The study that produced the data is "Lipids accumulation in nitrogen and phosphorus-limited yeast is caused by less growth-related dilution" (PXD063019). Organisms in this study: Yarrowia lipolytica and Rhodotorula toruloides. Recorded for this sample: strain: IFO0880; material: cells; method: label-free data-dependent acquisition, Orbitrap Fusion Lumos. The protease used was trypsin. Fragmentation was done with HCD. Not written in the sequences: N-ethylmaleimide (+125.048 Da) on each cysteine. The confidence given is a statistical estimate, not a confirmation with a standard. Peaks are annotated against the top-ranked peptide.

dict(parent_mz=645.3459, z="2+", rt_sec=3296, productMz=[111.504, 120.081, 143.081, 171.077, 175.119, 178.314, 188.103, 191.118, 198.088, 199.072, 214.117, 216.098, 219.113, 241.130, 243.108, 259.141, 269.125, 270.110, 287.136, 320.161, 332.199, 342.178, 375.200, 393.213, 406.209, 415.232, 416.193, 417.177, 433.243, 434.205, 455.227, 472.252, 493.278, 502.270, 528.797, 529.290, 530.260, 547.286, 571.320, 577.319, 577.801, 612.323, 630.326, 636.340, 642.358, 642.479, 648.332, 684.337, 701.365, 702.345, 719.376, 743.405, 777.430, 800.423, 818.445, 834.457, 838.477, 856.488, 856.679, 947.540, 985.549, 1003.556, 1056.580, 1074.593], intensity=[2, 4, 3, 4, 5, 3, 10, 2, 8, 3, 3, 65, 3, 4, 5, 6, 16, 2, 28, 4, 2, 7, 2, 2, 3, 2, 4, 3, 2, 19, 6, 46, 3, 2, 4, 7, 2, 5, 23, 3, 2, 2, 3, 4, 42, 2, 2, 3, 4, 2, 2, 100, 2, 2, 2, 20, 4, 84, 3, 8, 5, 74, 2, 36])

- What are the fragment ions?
  y(1) +R 175.119 | y(3) +AE 375.200 | y(4) +P 472.252 | y(5) +V 571.320 | y(6) +A 642.358 | y(7) +T 743.405 | y(8) +L 856.488 | y(9) +F 1003.556 | y(10) +A 1074.593 | b(2) +NT 216.098 | b(3) +A 287.136 | b(4) +F 434.205 | b(5) +L 547.286 | b(6) +T 648.332 | b(7) +A 719.376 | b(8) +V 818.445 | y(4)-17 455.227 | y(8)-18 838.477 | y(9)-18 985.549 | y(9)-18(2+) 493.278 | y(10)-18 1056.580 | y(10)-18(2+) 528.797 | y(10)-17(2+) 529.290 | b(2)-18 198.088 | b(2)-17 199.072 | b(3)-18 269.125 | b(3)-17 270.110 | b(4)-18 416.193 | b(4)-17 417.177 | b(5)-17 530.260 | b(6)-18 630.326 | b(7)-18 701.365 | b(7)-17 702.345 | b(8)-18 800.423 | a(2) 188.103 | a(3) 259.141 | a(4) 406.209 | precursor-18(2+) 636.340 | internal AF-28 191.118 | internal AF 219.113 | internal TAF 320.161 | internal AFL 332.199 | internal TAFL 433.243 | imm F 120.081

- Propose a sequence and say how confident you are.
  NTAFLTAVPAER 99%